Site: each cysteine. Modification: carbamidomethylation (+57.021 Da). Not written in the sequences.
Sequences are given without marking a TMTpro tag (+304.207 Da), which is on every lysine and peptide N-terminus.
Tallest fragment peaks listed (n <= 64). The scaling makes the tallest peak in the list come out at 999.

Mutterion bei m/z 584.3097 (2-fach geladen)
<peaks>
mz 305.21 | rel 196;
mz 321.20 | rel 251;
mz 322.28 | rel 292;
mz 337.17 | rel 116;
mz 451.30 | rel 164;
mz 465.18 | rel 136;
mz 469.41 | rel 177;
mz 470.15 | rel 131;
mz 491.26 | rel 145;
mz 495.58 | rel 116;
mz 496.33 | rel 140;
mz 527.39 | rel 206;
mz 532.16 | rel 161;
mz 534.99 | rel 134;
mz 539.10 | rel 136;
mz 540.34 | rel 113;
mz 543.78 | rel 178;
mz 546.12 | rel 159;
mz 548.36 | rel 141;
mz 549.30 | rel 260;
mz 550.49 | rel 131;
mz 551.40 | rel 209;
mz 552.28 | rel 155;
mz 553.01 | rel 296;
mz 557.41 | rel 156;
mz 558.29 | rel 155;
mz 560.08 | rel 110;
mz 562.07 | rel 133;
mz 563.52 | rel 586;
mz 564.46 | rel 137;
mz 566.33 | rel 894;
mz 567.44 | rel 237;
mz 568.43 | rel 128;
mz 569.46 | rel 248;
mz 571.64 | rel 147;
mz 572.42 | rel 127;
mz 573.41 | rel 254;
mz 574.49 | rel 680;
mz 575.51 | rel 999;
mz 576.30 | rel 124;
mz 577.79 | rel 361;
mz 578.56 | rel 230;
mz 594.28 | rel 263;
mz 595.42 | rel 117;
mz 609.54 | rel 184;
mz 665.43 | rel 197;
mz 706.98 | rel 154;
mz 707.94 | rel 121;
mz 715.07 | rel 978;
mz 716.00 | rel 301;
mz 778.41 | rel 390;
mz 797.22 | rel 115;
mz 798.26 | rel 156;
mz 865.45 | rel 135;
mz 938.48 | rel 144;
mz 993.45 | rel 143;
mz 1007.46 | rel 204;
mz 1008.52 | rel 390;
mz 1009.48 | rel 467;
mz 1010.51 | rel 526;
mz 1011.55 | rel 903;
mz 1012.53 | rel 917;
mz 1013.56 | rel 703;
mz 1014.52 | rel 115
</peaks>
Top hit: CEALSQR
Estimated probability: 0.95
Mods: only the fixed ones
Precursor mass error: +0.9 ppm
Explained intensity: 23%
Bond coverage: 6 of 6
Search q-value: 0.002
From protein: MAP7 domain-containing protein 3 (MAP7D3, Q8IWC1)
Residues: 572-578
Taxon: Homo sapiens
Residues the ladder does not order: none
Ions assigned:
<peaks>
mz 305.21 | rel 196 | annotation none;
mz 321.20 | rel 251 | annotation none;
mz 322.28 | rel 292 | annotation none;
mz 337.17 | rel 116 | annotation none;
mz 451.30 | rel 164 | annotation none;
mz 465.18 | rel 136 | annotation b1;
mz 469.41 | rel 177 | annotation none;
mz 470.15 | rel 131 | annotation none;
mz 491.26 | rel 145 | annotation none;
mz 495.58 | rel 116 | annotation none;
mz 496.33 | rel 140 | annotation none;
mz 527.39 | rel 206 | annotation none;
mz 532.16 | rel 161 | annotation none;
mz 534.99 | rel 134 | annotation none;
mz 539.10 | rel 136 | annotation none;
mz 540.34 | rel 113 | annotation none;
mz 543.78 | rel 178 | annotation none;
mz 546.12 | rel 159 | annotation none;
mz 548.36 | rel 141 | annotation none;
mz 549.30 | rel 260 | annotation none;
mz 550.49 | rel 131 | annotation none;
mz 551.40 | rel 209 | annotation none;
mz 552.28 | rel 155 | annotation none;
mz 553.01 | rel 296 | annotation none;
mz 557.41 | rel 156 | annotation none;
mz 558.29 | rel 155 | annotation none;
mz 560.08 | rel 110 | annotation none;
mz 562.07 | rel 133 | annotation none;
mz 563.52 | rel 586 | annotation none;
mz 564.46 | rel 137 | annotation none;
mz 566.33 | rel 894 | annotation a2;
mz 567.44 | rel 237 | annotation none;
mz 568.43 | rel 128 | annotation none;
mz 569.46 | rel 248 | annotation none;
mz 571.64 | rel 147 | annotation none;
mz 572.42 | rel 127 | annotation none;
mz 573.41 | rel 254 | annotation none;
mz 574.49 | rel 680 | annotation y5;
mz 575.51 | rel 999 | annotation p-H2O(2+);
mz 576.30 | rel 124 | annotation none;
mz 577.79 | rel 361 | annotation none;
mz 578.56 | rel 230 | annotation none;
mz 594.28 | rel 263 | annotation b2;
mz 595.42 | rel 117 | annotation b2 13C;
mz 609.54 | rel 184 | annotation none;
mz 665.43 | rel 197 | annotation b3;
mz 706.98 | rel 154 | annotation none;
mz 707.94 | rel 121 | annotation none;
mz 715.07 | rel 978 | annotation none;
mz 716.00 | rel 301 | annotation none;
mz 778.41 | rel 390 | annotation b4;
mz 797.22 | rel 115 | annotation none;
mz 798.26 | rel 156 | annotation none;
mz 865.45 | rel 135 | annotation b5;
mz 938.48 | rel 144 | annotation none;
mz 993.45 | rel 143 | annotation b6;
mz 1007.46 | rel 204 | annotation none;
mz 1008.52 | rel 390 | annotation none;
mz 1009.48 | rel 467 | annotation none;
mz 1010.51 | rel 526 | annotation none;
mz 1011.55 | rel 903 | annotation none;
mz 1012.53 | rel 917 | annotation none;
mz 1013.56 | rel 703 | annotation none;
mz 1014.52 | rel 115 | annotation none
</peaks>

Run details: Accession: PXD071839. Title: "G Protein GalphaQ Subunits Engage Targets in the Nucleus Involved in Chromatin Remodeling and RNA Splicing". The sample derives from Homo sapiens. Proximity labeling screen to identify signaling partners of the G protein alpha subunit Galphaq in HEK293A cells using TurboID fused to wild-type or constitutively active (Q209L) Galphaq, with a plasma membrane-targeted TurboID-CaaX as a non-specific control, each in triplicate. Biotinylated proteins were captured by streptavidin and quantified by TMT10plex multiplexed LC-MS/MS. Sample conditions: strain: HEK293A; material: cells; extract: streptavidin pulldown of biotinylated proteins; multiplexed conditions: Galphaq(Q209L)-TurboID, Galphaq(wild type)-TurboID, TurboID-CaaX control. Protease used: trypsin. Precursors were fragmented using CID; instrument: Orbitrap Fusion. The fragment scans are low resolution (about ±0.5 m/z).